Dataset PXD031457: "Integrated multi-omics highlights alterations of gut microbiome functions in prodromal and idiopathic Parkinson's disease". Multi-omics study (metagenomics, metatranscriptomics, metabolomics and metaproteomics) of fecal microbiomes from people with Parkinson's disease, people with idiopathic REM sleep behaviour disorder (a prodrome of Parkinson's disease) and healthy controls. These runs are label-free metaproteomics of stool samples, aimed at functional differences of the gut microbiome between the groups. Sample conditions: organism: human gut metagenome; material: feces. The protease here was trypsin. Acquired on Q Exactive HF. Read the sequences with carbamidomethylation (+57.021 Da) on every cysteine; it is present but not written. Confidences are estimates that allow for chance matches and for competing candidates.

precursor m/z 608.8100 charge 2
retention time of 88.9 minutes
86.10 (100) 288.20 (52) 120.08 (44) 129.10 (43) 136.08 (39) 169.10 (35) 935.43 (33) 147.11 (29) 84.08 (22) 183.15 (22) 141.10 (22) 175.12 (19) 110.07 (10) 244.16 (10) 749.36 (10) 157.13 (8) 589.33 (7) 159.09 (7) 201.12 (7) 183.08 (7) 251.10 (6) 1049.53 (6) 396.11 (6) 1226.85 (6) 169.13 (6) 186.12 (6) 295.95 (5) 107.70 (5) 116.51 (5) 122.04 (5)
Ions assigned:
175.12 → y1+ +R
288.20 → y2+ +L
589.33 → y5+ +SVD
749.36 → y6+ +C
935.43 → y7+ +W
169.10 → b2+ +AP
141.10 → a2+
86.10 → imm. L/I
159.09 → imm. W
Ranking:
1) APLWCSVDLR (65%)
2) APIWCSVDLR (35%)
Measured neutral mass: 1215.605 Da